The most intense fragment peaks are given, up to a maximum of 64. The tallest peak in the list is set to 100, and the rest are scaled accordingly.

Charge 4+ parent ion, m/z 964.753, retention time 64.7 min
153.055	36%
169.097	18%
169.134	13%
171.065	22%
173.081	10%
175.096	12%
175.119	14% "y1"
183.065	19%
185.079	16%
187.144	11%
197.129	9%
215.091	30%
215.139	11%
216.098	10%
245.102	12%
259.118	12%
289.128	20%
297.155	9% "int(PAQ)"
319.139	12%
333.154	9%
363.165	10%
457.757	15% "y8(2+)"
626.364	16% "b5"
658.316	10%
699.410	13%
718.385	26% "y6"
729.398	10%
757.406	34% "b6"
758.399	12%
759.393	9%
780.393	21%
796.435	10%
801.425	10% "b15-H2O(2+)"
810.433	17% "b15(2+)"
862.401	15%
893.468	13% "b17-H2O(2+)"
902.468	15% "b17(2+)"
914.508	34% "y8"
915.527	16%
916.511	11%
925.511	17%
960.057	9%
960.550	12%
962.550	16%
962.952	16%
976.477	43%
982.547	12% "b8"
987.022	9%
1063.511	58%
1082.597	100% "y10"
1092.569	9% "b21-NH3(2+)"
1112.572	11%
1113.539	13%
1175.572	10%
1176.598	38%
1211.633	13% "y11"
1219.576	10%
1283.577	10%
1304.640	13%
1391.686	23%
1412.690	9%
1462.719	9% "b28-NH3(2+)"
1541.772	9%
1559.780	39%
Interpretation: RVEIQMPKPAEAPTAPSPAQTLENSEPAPVSQLQSR selected as M+1
Confidence: probable, 90%
Order taken from the database: R1-Q5, P7-K8, P9-A15, P16-S17, P18-S25, P27-A28, P29-V30, S31-S35

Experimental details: Organism(s): Homo sapiens. The sample: extract: multiplexed inhibitor bead enrichment, on-bead trypsin digestion; method: Q Exactive LC-MS/MS. Protein digestion was performed with trypsin. Fragmentation technique: HCD.